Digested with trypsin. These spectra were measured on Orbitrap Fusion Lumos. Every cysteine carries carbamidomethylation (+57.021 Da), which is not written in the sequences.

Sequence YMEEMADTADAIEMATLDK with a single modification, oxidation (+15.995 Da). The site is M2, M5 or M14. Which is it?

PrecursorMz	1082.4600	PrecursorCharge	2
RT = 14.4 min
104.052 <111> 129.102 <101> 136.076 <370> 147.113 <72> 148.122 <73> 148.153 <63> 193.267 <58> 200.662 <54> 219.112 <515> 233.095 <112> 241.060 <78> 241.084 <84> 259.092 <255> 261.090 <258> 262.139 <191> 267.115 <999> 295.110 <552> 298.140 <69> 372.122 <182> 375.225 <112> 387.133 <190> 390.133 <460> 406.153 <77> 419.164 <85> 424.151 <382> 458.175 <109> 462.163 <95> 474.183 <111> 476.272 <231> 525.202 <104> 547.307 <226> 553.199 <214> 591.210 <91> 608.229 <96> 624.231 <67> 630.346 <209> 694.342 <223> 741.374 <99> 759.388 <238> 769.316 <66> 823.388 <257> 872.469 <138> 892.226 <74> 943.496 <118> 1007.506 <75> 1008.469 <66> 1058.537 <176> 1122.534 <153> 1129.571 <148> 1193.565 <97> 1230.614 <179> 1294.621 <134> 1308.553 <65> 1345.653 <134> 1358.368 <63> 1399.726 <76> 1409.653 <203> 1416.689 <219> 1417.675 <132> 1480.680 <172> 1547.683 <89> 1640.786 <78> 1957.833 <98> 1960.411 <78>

Localized to M14: YMEEMADTADAIEM(ox)ATLDK. Modification at M14 explains y(6) at 694.342, y(7) at 823.388 and y(13) at 1409.653; modification at M5 does not. ion(s): b(2) at 295.110, b(3) at 424.151 and y(7) at 823.388 | fits: M14 | does not fit: M2.

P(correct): 99%
Peak labels:
| m/z | ion |
|---|---|
| 267.115 | a(2) |
| 295.110 | b(2) |
| 390.133 | int. MEE |
| 424.151 | b(3) |
| 136.076 | imm(Y) |
| 261.090 | int. ME |
| 823.388 | y(7) |
| 259.092 | int. EE |
| 759.388 | y(7)-CH4SO |
| 476.272 | y(4) |
| 547.307 | y(5) |
| 694.342 | y(6) |
| 1416.689 | y(14)-CH4SO |
| 553.199 | b(4) |
| 630.346 | y(6)-CH4SO |
| 1409.653 | y(13) |
| 262.139 | y(2) |
| 372.122 | int. MEE-H2O |
| 1230.614 | y(12)-CH4SO |
| 1058.537 | y(10)-CH4SO |
| 1480.680 | y(14) |
| 1122.534 | y(10) |
| 1129.571 | y(11)-CH4SO |
| 872.469 | y(8)-CH4SO |
| 1345.653 | y(13)-CH4SO |
| 1294.621 | y(12) |
| 375.225 | y(3) |
| 233.095 | int. ME-CO |
| 104.052 | imm(M) |
| 525.202 | a(4) |
| 129.102 | y(1)-H2O |
| 1193.565 | y(11) |
| 1007.506 | y(9) |
| 147.113 | y(1) |